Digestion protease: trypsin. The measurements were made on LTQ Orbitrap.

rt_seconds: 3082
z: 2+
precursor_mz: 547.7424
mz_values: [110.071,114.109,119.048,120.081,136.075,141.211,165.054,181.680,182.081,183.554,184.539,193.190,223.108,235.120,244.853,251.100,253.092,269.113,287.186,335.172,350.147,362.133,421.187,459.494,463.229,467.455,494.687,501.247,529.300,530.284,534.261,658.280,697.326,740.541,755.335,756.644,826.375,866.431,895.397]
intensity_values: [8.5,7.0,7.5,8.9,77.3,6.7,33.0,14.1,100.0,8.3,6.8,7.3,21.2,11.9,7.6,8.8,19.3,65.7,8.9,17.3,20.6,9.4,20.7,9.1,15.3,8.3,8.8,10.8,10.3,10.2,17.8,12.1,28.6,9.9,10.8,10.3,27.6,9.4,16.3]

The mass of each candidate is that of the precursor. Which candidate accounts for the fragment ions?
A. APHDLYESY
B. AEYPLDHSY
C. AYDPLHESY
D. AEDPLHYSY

A, APHDLYESY. Totals of matched b and y ions: 6 for A, 3 for B, 4 for C and 3 for D.

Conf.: 99%
Peak identities:
mz,ion
110.071,immonium H
136.075,immonium Y
182.081,y1
235.120,internal PH
251.100,y2-H2O
253.092,internal HD
269.113,y2
350.147,internal PHD
421.187,b4
463.229,internal PHDL
534.261,b5
697.326,b6
755.335,internal PHDLYE
826.375,b7
895.397,b8-H2O